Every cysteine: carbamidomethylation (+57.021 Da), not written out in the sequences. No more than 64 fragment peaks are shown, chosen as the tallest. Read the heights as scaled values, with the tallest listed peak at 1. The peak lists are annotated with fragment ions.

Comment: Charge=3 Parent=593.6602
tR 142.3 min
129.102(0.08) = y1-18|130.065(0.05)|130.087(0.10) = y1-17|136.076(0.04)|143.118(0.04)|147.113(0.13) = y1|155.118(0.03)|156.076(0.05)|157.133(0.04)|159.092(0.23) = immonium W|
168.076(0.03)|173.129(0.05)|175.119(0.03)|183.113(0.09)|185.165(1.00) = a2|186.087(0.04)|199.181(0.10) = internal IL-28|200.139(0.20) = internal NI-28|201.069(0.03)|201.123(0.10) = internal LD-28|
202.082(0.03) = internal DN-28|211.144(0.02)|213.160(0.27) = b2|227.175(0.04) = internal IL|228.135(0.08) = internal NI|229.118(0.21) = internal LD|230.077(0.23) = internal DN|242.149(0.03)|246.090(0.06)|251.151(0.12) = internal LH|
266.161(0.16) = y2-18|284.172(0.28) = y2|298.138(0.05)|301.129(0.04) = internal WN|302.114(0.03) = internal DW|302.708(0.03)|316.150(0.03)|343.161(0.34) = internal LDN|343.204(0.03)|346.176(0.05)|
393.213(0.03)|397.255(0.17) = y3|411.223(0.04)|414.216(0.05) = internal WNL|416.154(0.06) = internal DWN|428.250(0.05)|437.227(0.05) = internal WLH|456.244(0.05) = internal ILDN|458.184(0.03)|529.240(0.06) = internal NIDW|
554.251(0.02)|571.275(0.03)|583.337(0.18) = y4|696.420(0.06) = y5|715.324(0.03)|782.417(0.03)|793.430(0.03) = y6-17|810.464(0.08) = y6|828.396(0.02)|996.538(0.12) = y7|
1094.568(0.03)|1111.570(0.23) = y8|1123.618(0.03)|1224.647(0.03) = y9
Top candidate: VILDNIDWNLWLHK
Certainty: 99%
Elemental formula: C85H127N21O21; Precursor mass error: +4.1 ppm; Matched intensity: 81%; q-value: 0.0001; Protein: Aminopeptidase ltah-1.1 (ltah-1.1, G5EFT4); Protein positions: 441-454; Taxon: Caenorhabditis elegans; Measured neutral mass: 1777.959 Da

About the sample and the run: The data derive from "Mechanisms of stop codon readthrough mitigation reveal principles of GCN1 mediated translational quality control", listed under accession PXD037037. The study covers Caenorhabditis elegans and Homo sapiens. The digesting enzyme was trypsin. Spectra from Q Exactive HF, fragmentation method HCD.